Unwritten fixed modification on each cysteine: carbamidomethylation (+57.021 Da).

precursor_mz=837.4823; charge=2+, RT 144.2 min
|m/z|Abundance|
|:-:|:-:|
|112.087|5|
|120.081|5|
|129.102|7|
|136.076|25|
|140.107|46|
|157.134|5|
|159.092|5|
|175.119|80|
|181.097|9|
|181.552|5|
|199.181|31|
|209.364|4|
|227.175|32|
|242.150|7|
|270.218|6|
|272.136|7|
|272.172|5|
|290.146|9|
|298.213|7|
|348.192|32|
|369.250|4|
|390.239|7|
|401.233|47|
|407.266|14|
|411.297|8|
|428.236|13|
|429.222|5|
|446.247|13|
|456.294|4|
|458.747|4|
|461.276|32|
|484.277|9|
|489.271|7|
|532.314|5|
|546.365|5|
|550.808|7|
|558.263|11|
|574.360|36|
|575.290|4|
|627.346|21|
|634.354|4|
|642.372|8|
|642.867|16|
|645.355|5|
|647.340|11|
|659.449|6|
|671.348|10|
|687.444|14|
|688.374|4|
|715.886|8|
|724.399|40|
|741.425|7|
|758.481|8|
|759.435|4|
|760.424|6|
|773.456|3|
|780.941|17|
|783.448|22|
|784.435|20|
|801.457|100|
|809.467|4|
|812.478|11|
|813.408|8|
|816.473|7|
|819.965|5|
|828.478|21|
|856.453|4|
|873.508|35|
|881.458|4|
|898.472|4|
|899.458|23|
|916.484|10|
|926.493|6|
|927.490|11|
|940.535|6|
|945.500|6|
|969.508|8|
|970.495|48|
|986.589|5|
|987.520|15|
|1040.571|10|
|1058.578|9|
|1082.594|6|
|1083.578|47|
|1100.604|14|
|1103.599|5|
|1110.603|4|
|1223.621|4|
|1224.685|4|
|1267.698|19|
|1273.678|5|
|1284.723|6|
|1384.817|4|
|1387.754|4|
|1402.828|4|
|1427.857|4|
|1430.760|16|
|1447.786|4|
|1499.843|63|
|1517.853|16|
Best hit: LLYK(+56.03)LADLIERDR
Probability: 90%
Chemical formula: C76H128N20O22
Precursor error: -0.7 ppm
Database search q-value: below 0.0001
Source protein: Aldehyde dehydrogenase 1A1 (ALDH1A1, P00352)
Residues: 88-100
Protein's organism: Homo sapiens
Order taken from the database: none
Identified fragments: {"112.087": "imm(R-NH3)", "136.076": "imm(Y)", "175.119": "y1", "199.181": "a2", "227.175": "b2", "270.218": "int(K(+56.03)L-CO)", "272.136": "y2-H2O", "290.146": "y2", "298.213": "int(K(+56.03)L)", "348.192": "int(YK(+56.03))", "369.250": "int(K(+56.03)LA)", "390.239": "b3", "401.233": "y6++", "428.236": "y3-H2O", "429.222": "y3-NH3", "446.247": "y3", "458.747": "y7++", "461.276": "int(LYK(+56.03))", "484.277": "int(K(+56.03)LAD)", "532.314": "int(YK(+56.03)LA)", "546.365": "a4", "550.808": "y9++", "558.263": "y4-NH3", "574.360": "b4", "575.290": "y4", "634.354": "y10-NH3++", "642.867": "y10++", "659.449": "a5", "671.348": "y5-NH3", "687.444": "b5", "688.374": "y5", "715.886": "y11-NH3++", "724.399": "y11++", "741.425": "b12-H2O++", "758.481": "b6", "780.941": "y12++", "783.448": "y6-H2O", "784.435": "y6-NH3", "801.457": "y6", "828.478": "parent-H2O++", "873.508": "b7", "898.472": "y7-H2O", "899.458": "y7-NH3", "916.484": "y7", "969.508": "y8-H2O", "970.495": "y8-NH3", "986.589": "b8", "987.520": "y8", "1082.594": "y9-H2O", "1083.578": "y9-NH3", "1100.604": "y9", "1267.698": "y10-NH3", "1284.723": "y10", "1384.817": "b11", "1430.760": "y11-NH3", "1447.786": "y11", "1499.843": "b12"}

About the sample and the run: Species in the dataset: Escherichia coli and Homo sapiens. The sample: strain: A549; material: cells; treatment: no fixation; dose: 1 mM labeling reagent; time: 30 min labeling; medium: Ham's F-12K with 10% FBS. The protease here was trypsin. Instrument: Orbitrap Eclipse (fragmentation by HCD).